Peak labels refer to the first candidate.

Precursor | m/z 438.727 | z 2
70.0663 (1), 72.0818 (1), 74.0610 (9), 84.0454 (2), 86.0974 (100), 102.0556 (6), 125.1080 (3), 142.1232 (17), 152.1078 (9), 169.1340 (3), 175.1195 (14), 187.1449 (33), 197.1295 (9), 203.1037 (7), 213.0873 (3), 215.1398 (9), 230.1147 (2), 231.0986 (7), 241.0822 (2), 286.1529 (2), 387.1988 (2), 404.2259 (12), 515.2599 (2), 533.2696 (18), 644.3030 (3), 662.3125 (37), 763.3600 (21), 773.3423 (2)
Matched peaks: 175.1195 y1 +R; 404.2259 y3 +TQ; 533.2696 y4 +E; 662.3125 y5 +E; 763.3600 y6 +T; 215.1398 b2 +LT; 286.1529 y2-NH3; 387.1988 y3-NH3; 515.2599 y4-H2O; 644.3030 y5-H2O; 197.1295 b2-H2O; 187.1449 a2; 203.1037 internal TE-CO; 213.0873 internal TE-H2O; 230.1147 internal TQ; 231.0986 internal TE; 74.0610 T immonium; 84.0454 E-H2O immonium; 86.0974 L/I immonium; 102.0556 E immonium
Candidate sequences:
- LTEETQR, 99%
Formula: C35H61N11O15; Backbone bonds with an ion: 5 of 6; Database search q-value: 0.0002; Source protein: PH domain-containing protein DDB_G0275795 (DDB_G0275795, Q1ZXL0); Location: 69-75; Organism: Dictyostelium discoideum; Observed mass: 875.439 Da

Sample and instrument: Material from Dictyostelium discoideum was analysed. Anti-GFP immunoprecipitation from cell lysates, SDS-PAGE, lane cut into three slices, in-gel trypsin digestion; Easy-nLC1000 C18 120 min gradient, Q Exactive top-15 DDA HCD. Protein cleavage by trypsin. Acquired on Q Exactive with HCD.